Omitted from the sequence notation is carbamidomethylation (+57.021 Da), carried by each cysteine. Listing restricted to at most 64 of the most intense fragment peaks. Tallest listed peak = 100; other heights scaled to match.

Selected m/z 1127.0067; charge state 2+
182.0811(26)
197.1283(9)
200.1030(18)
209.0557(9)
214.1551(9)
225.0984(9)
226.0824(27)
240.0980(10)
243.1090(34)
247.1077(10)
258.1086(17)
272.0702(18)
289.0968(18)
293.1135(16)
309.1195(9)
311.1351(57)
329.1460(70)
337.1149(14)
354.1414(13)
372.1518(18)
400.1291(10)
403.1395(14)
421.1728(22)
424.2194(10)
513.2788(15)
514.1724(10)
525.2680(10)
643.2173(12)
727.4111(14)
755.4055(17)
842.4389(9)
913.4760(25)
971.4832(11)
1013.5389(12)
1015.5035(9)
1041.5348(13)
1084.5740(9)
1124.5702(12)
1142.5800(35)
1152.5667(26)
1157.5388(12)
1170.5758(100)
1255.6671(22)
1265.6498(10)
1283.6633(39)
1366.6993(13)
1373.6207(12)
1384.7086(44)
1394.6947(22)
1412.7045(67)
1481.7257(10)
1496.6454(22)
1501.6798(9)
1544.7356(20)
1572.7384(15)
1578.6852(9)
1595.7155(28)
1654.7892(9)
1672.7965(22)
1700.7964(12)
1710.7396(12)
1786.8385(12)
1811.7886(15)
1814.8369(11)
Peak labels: y1 +Y at 182.0811, y11 at 1496.6454, y12 +V at 1595.7155, y13 +D at 1710.7396, y14 +T at 1811.7886, b3 +EAQ at 329.1460, b8 at 913.4760, b9 +Q at 1041.5348, b10 +E at 1170.5758, b11 +I at 1283.6633, b12 +E at 1412.7045, b13 +C at 1572.7384, b14 +Q at 1700.7964, b15 +N at 1814.8369, y2-H2O at 293.1135, y3-H2O at 421.1728, y12-NH3 at 1578.6852, b3-H2O at 311.1351, b4-H2O at 424.2194, b5-H2O at 525.2680, b10-H2O at 1152.5667, b11-H2O at 1265.6498, b12-H2O at 1394.6947, a9 at 1013.5389, a10 at 1142.5800, a11 at 1255.6671, a12 at 1384.7086, a13 at 1544.7356, a14 at 1672.7965, a15 at 1786.8385, int AQ at 200.1030, int QE-H2O at 240.0980, int QN at 243.1090, int QE at 258.1086, int CQ at 289.0968, int NQE-H2O at 354.1414, int NQE at 372.1518, int CQN at 403.1395, int VRQE at 513.2788
Candidate: EAQITDVRQEIECQNQEY
ID confidence: 95%
Theoretical neutral mass: 2252.0015 Da
Error: -1.2 ppm
Backbone bonds with an ion: 14 of 17
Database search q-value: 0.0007
Neutral mass: 2251.999 Da
Residues whose order the peaks leave open: E1-Q3, Q16-E17

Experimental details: Sample species: Caenorhabditis elegans. Protease for the digest: chymotrypsin.